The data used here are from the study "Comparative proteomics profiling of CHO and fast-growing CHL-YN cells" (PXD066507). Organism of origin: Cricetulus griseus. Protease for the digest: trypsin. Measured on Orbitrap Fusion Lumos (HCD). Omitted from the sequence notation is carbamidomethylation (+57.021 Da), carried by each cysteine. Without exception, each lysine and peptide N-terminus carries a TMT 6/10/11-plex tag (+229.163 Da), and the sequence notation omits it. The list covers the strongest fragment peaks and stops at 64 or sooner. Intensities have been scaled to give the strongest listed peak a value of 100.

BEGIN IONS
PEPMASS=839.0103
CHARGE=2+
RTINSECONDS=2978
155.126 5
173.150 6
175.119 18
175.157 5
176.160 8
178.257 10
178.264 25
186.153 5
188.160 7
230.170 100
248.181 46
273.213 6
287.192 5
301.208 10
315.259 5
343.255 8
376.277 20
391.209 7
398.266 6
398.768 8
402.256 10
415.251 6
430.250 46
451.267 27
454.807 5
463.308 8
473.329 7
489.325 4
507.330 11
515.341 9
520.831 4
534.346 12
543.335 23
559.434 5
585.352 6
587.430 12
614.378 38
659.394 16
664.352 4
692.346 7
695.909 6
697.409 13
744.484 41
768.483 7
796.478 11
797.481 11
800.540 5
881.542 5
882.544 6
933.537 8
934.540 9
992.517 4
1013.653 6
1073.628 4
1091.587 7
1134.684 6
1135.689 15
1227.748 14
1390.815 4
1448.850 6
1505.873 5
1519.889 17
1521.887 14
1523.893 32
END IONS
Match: AELPGVHPLASK [almost certain, 99%]
Modifications: only the fixed ones
Formula: C71[13C]8H131N17[15N]2O20
Monoisotopic mass: 1676.0027 Da
Precursor mass error: +2.0 ppm
Protein: Uridine 5'-monophosphate synthase (Umps, G3GSP0)
Organism: Cricetulus griseus
Order not fixed by the main ion series: P4-G5, P8-L9
Peak assignments:
- tag ion, 230.170
- a1, 273.213
- b1, 301.208
- y1, 376.277
- int PGVH, 391.209
- a2, 402.256
- b2, 430.250
- y2, 463.308
- a3, 515.341
- y3, 534.346
- b3, 543.335
- b5, 697.409
- y5, 744.484
- a6, 768.483
- b6, 796.478
- b6 isotope, 797.481
- y6, 881.542
- b7, 933.537
- b7 isotope, 934.540
- y9, 1134.684